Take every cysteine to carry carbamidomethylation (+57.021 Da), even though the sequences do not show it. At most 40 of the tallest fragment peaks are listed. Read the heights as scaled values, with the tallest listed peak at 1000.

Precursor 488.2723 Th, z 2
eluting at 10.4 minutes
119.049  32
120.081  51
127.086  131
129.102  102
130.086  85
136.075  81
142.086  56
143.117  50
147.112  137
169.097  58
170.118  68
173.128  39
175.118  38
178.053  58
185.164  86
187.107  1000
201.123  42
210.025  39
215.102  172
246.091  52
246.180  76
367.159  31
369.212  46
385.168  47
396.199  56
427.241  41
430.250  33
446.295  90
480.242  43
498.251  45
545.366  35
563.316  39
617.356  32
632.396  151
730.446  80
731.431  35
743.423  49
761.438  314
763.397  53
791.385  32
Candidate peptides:
* DVESVSIVK | 99%
Mods: none; Elemental formula: C42H74N10O16; Matched intensity: 62%; Bond coverage: 6 of 8; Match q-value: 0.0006; Protein: Protein disulfide-isomerase 2 (pdi2, Q54EN4); Location: 425-433; Species: Dictyostelium discoideum; Residues whose order the peaks leave open: D1-V2, S6-I7
Peak labels: [(147.112, "y1"), (246.180, "y2"), (446.295, "y4"), (545.366, "y5"), (632.396, "y6"), (761.438, "y7"), (215.102, "b2"), (129.102, "y1-H2O"), (130.086, "y1-NH3"), (743.423, "y7-H2O"), (187.107, "a2"), (173.128, "internal SI-CO"), (201.123, "internal SI")]

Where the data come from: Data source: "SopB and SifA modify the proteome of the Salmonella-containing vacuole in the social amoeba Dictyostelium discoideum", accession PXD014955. The study covers Dictyostelium discoideum and Salmonella enterica subsp. enterica serovar Typhimurium str. 14028S. Sample conditions: fraction: gel slice 1. The digesting enzyme was trypsin. Instrument = Q Exactive; fragmentation = HCD.